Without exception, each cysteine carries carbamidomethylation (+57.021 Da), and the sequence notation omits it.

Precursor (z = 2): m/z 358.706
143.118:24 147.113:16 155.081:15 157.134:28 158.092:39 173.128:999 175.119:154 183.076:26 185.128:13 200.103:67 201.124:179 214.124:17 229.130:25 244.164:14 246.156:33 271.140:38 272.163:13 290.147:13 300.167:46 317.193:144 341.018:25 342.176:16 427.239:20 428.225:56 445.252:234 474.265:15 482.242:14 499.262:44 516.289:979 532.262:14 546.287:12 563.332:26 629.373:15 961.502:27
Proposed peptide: SLAQAAR
Certainty: 99%
Mods: none
Formula: C29H53N11O10
Monoisotopic mass: 715.3977 Da
Explained intensity: 93%
Cleavages seen: 6 of 6
Protein match: Talin-1 (TLN1, Q9Y490)
Protein positions: 1130-1136
Organism: Homo sapiens
Measured neutral mass: 715.397 Da
Ion assignments: [(157.134, "internal-LA-CO"), (158.092, "y1-NH3"), (173.128, "a2"), (175.119, "y1"), (185.128, "internal-LA"), (200.103, "internal-AQ"), (201.124, "b2"), (229.130, "y2-NH3"), (244.164, "a3"), (246.156, "y2"), (271.140, "internal-AQA"), (272.163, "b3"), (300.167, "y3-NH3"), (317.193, "y3"), (342.176, "internal-AQAA"), (427.239, "y4-H2O"), (428.225, "y4-NH3"), (445.252, "y4"), (499.262, "y5-NH3"), (516.289, "y5"), (629.373, "y6")]

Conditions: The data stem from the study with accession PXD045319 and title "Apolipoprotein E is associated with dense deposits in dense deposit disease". Species of origin: Homo sapiens. Experimental condition: material: laser-microdissected glomeruli (FFPE kidney biopsy); clinical group: C3 glomerulonephritis. The protein sample was treated with trypsin for digestion.